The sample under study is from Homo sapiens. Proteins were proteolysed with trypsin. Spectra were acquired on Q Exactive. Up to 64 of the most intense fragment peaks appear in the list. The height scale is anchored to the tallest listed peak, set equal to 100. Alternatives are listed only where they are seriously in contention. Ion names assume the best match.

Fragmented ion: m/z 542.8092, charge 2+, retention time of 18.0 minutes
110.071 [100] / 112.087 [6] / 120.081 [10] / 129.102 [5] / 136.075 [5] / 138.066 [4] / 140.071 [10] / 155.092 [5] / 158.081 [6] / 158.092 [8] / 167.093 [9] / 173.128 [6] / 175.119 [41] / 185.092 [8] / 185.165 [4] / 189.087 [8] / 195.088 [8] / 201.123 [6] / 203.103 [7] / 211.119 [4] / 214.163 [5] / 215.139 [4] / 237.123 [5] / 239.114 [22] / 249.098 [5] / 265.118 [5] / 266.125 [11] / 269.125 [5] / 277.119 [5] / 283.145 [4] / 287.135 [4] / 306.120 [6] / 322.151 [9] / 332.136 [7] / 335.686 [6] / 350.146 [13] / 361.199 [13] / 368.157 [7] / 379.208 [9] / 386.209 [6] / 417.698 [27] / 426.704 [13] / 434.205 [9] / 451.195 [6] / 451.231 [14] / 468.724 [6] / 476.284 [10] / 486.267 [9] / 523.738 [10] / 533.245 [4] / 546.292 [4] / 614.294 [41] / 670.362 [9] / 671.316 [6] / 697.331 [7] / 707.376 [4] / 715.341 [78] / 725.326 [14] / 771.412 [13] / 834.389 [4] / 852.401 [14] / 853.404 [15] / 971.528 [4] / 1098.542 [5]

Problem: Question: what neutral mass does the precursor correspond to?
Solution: Take the m/z, subtract 1.00728, multiply what remains by 2, and you get 1083.604 Da.

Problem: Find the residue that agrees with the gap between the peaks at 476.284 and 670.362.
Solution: The gap comes to 194.078. The residue that fits is histidine (H) with carbamidomethylation, residue mass 194.080.

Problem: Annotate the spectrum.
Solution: 110.07 immonium H, 112.09 immonium R-NH3, 158.09 y1-NH3, 173.13 a2, 175.12 y1, 201.12 b2, 335.69 y5^2, 386.21 y6^2, 476.28 y4, 486.27 y8^2, 670.36 y5, 771.41 y6, 971.53 y8

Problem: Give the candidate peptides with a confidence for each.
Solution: ISLTH(+57.02)SLTR [probable, 90%]

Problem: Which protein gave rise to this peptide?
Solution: Complement C3 (C3, Q2UVX4, Bos taurus), residues 281 to 289.

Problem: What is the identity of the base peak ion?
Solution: m/z 110.071 = immonium H; the immonium ion of histidine.